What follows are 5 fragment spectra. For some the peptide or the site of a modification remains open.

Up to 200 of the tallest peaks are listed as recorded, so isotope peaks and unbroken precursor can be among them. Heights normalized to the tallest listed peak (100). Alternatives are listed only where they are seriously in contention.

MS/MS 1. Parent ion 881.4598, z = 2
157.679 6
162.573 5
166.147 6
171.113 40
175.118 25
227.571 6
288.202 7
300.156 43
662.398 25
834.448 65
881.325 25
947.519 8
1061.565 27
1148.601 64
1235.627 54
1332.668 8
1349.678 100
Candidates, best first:
1. VAEINSSNIGN[Deamidated]NFILR, good
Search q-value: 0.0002
Protein match: Aminopeptidase (LOC113497103, A0A7E5VVH8)
Position in protein: 267-282
Matched peaks: 171.113 is b2, 175.118 is y1, 288.202 is y2, 300.156 is b3, 662.398 is y5, 834.448 is y7, 947.519 is y8, 1061.565 is y9, 1148.601 is y10, 1235.627 is y11, 1332.668 is y12-NH3, 1349.678 is y12

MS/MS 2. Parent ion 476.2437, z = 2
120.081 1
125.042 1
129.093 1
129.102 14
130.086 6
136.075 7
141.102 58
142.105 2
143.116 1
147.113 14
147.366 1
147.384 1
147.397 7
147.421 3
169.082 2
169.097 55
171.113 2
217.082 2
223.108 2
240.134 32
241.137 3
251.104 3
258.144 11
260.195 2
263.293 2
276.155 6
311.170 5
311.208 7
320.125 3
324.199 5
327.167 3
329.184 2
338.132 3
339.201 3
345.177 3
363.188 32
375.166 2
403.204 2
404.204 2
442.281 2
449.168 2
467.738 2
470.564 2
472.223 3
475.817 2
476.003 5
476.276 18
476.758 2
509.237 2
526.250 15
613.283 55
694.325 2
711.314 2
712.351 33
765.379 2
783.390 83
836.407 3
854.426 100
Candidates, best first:
1. PAAVSYSEK, firm
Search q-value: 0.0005
Protein match: ubiquitinyl hydrolase 1 (LOC113501340, A0A7E5WC24)
Position in protein: 674-682
Matched peaks: 129.102 is y1-H2O, 130.086 is y1-NH3, 136.075 is imm(Y), 141.102 is a2, 142.105 is a2 iso1, 143.116 is int. AV-CO, 147.113 is y1, 169.097 is b2, 171.113 is int. AV, 217.082 is int. SE, 223.108 is int. SY-CO, 240.134 is b3, 241.137 is b3 iso1, 251.104 is int. SY, 258.144 is y2-H2O, 276.155 is y2, 311.208 is a4, 320.125 is int. SYS-H2O, 329.184 is int. AAVS, 338.132 is int. SYS, 339.201 is b4, 345.177 is y3-H2O, 363.188 is y3, 526.250 is y4, 613.283 is y5, 712.351 is y6, 765.379 is y7-H2O, 783.390 is y7, 836.407 is y8-H2O, 854.426 is y8

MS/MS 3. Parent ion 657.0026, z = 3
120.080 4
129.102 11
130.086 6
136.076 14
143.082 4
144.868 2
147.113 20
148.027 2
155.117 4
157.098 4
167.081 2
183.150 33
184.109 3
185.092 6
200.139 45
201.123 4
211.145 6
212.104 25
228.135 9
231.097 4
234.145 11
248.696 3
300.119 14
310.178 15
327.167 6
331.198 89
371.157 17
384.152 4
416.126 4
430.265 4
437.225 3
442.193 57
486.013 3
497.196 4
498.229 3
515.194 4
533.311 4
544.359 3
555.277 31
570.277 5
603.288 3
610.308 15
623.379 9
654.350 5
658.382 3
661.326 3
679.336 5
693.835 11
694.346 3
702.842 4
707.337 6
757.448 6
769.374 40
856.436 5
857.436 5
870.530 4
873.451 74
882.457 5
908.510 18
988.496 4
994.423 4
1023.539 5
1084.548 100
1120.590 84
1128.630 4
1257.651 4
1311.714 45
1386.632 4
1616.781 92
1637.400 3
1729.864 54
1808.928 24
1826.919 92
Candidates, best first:
1. AAPLTEEHPDGLDLSLYK, firm
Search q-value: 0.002
Protein match: Neurofilament heavy polypeptide-like isoform X1 (LOC113505738, A0A7E5WU28)
Position in protein: 555-572
Matched peaks: 129.102 is y1-H2O, 130.086 is y1-NH3, 136.076 is imm(Y), 143.082 is b2, 147.113 is y1, 310.178 is y2, 497.196 is int. TEEH, 570.277 is int. PLTEE, 623.379 is y5, 694.346 is b7-H2O, 707.337 is int. PLTEEH, 856.436 is y15-H2O²⁺, 908.510 is y8, 1023.539 is y9, 1120.590 is y10, 1257.651 is y11, 1616.781 is y14, 1729.864 is y15, 1826.919 is y16

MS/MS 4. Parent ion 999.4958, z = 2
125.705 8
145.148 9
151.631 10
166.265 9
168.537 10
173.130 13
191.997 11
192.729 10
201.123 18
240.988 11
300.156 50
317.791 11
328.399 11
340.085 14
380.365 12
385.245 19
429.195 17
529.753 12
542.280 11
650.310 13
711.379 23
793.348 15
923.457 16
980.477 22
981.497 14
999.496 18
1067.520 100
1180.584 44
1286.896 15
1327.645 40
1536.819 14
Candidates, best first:
1. LADLEEFISGPN[Deamidated]HADIQK, good
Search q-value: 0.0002
Matched peaks: 173.130 is int. IS-CO, 201.123 is int. IS, 300.156 is b3, 429.195 is int. ADLE, 542.280 is b5, 711.379 is y6, 923.457 is y8, 980.477 is y9, 999.496 is precursor²⁺, 1067.520 is y10, 1180.584 is y11, 1327.645 is y12

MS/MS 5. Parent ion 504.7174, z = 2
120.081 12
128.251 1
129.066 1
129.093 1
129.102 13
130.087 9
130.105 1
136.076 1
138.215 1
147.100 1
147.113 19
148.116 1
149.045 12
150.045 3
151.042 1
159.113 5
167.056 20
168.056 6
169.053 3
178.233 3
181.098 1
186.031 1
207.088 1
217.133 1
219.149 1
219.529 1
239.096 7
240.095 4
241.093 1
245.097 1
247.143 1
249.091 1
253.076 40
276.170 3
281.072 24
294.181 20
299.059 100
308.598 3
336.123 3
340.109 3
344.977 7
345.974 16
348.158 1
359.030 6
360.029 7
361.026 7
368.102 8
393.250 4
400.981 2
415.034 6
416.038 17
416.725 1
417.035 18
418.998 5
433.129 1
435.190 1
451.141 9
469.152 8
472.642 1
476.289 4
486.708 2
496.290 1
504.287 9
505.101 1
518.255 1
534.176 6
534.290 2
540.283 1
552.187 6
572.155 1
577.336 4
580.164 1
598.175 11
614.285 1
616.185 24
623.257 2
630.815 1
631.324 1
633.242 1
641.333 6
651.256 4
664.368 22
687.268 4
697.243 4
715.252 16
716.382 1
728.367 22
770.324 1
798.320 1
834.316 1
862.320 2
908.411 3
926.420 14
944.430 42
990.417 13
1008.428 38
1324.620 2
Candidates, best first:
1. C[Pyro-carbamidomethyl]HSTM[Oxidation]VFK, fair
Matched peaks: 120.081 is imm(F), 129.102 is y1-H2O, 130.087 is y1-NH3, 130.105 is y1-H2O iso1, 147.113 is y1, 148.116 is y1 iso1, 253.076 is a2, 276.170 is y2-H2O, 281.072 is b2, 294.181 is y2, 308.598 is b5²⁺, 336.123 is int. STM[Oxidation], 340.109 is a3, 348.158 is int. TM[Oxidation]V, 368.102 is b3, 393.250 is y3, 435.190 is int. STM[Oxidation]V, 451.141 is b4-H2O, 469.152 is b4, 476.289 is y4-CH4SO, 540.283 is y4, 552.187 is b5-CH4SO, 577.336 is y5-CH4SO, 598.175 is b5-H2O, 616.185 is b5, 641.333 is y5, 651.256 is b6-CH4SO, 664.368 is y6-CH4SO, 697.243 is b6-H2O, 715.252 is b6, 728.367 is y6, 798.320 is b7-CH4SO, 862.320 is b7, 1008.428 is precursor

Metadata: Species listed for the study: Spodoptera frugiperda and Trichoplusia ni. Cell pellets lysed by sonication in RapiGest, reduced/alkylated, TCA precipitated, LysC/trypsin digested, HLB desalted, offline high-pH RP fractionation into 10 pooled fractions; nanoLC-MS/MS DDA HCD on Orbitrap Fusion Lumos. enzyme=trypsin. Multiply charged fragments may be listed at their singly charged m/z, since the data were charge-deconvoluted.